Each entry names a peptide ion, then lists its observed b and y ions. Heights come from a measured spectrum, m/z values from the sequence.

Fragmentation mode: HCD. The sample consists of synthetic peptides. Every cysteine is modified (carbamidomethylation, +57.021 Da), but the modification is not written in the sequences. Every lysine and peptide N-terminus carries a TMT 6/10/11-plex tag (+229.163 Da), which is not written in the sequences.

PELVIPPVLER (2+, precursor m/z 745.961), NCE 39
• 668.42 [100] (b4)
• 781.50 [88] (b5)
• 175.12 [85] (y1)
• 710.42 [69] (y6)
• 456.27 [65] (b2)
• 569.35 [58] (b3)
• 823.50 [19] (y7)
• 922.57 [19] (y8)
• 1035.66 [17] (y9)
• 304.16 [6] (y2)
• 417.25 [6] (y3)
• 613.37 [6] (y5)
• 1164.70 [6] (y10)
• 1074.68 [2] (b8)

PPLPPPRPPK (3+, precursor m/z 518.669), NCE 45
• 537.36 [100] (b3)
• 376.28 [70] (y1)
• 570.38 [67] (y3)
• 1017.64 [63] (y7)
• 473.33 [47] (y2)
• 1227.78 [34] (y9)
• 920.59 [20] (y6)
• 614.39 [17] (y9²⁺)
• 327.22 [16] (b1)
• 460.80 [12] (y6²⁺)
• 285.69 [8] (y3²⁺)
• 823.54 [8] (y5)
• 1130.72 [8] (y8)
• 424.28 [6] (b2)
• 237.17 [5] (y2²⁺)
• 565.87 [5] (y8²⁺)
• 492.81 [4] (b7²⁺)
• 634.41 [3] (b4)

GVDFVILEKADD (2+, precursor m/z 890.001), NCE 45
• 501.29 [100] (b3)
• 648.36 [44] (b4)
• 747.42 [32] (b5)
• 287.19 [26] (b1)
• 860.51 [14] (b6)
• 386.26 [13] (b2)
• 677.37 [6] (y4)
• 973.59 [4] (b7)
• 806.41 [3] (y5)
• 919.49 [3] (y6)
• 1102.63 [2] (b8)
• 1032.58 [1] (y7)

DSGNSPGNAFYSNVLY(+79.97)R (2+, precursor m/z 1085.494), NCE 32
• 690.33 [100] (b5)
• 345.20 [78] (b1)
• 175.12 [61] (y1)
• 603.29 [58] (b4)
• 1029.48 [36] (b9)
• 1480.66 [36] (y12)
• 994.44 [35] (y7)
• 418.15 [32] (y2)
• 1176.55 [30] (b10)
• 831.38 [29] (y6)
• 432.23 [28] (b2)
• 531.23 [24] (y3)
• 1212.54 [21] (y9)
• 958.44 [19] (b8)
• 1383.61 [18] (y11)
• 1339.61 [15] (b11)
• 630.30 [14] (y4)
• 744.34 [10] (y5)

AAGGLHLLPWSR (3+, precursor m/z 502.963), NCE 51
• 486.29 [100] (b4)
• 599.37 [40] (b5)
• 429.27 [29] (b3)
• 175.12 [17] (y1)
• 301.21 [17] (b1)
• 545.28 [16] (y4)
• 372.24 [13] (b2)
• 262.15 [6] (y2)
• 658.37 [6] (y5)
• 448.23 [4] (y3)
• 771.45 [4] (y6)
• 368.72 [2] (b6²⁺)

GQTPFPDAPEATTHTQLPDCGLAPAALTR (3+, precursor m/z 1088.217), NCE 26
• 1011.51 [100] (b17²⁺)
• 1241.63 [70] (y12)
• 954.97 [50] (b16²⁺)
• 890.94 [30] (b15²⁺)
• 972.50 [30] (b7)
• 516.30 [20] (b3)
• 628.38 [20] (y6)
• 997.51 [20] (y19²⁺)
• 1029.55 [20] (y10)
• 1043.54 [20] (b8)
• 1117.55 [20] (b19²⁺)
• 1146.08 [20] (y22²⁺)
• 760.42 [10] (b5)
• 840.41 [10] (b14²⁺)
• 860.94 [10] (y16²⁺)
• 1354.71 [10] (y13)